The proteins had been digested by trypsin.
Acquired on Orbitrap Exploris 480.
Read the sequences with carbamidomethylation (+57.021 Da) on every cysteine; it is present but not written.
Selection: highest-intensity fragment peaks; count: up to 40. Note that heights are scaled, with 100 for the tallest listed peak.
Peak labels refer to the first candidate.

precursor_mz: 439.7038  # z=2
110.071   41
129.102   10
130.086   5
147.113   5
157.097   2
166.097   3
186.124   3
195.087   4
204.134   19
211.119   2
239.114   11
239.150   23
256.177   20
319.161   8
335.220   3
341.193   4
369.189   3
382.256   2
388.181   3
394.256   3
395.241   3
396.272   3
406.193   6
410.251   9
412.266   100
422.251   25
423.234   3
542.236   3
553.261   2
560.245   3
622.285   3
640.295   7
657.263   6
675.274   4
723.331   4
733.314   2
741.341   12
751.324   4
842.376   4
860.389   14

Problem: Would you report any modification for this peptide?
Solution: Yes, list deamidation on N6.

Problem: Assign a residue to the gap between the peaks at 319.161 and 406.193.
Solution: gap=87.032; residue=serine (S); residue mass=87.032

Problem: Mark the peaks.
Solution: 147.113 -> y1 +K, 204.134 -> y2 +G, 319.161 -> y3 +N(+0.98), 406.193 -> y4 +S, 553.261 -> y5 +F, 640.295 -> y6 +S, 741.341 -> y7 +T, 239.114 -> b2 +HT, 560.245 -> b5 +SFS, 675.274 -> b6 +N(+0.98), 129.102 -> y1-H2O, 130.086 -> y1-NH3, 186.124 -> y2-H2O, 388.181 -> y4-H2O, 195.087 -> y4-NH3 2+, 622.285 -> y6-H2O, 723.331 -> y7-H2O, 542.236 -> b5-H2O, 657.263 -> b6-H2O, 211.119 -> a2, 110.071 -> H immonium

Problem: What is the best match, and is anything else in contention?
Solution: HTSFSN(+0.98)GK
Posterior probability: 99%

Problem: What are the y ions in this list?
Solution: y1, y2, y3, y4, y5, y6 and y7.

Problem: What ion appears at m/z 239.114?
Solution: It is b2 at m/z 239.114: the first 2 residues (HT), charge 1+.

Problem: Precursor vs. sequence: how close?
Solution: The expected m/z is 439.7038, making the error +0.1 ppm.

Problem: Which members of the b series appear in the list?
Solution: b2, b5 and b6.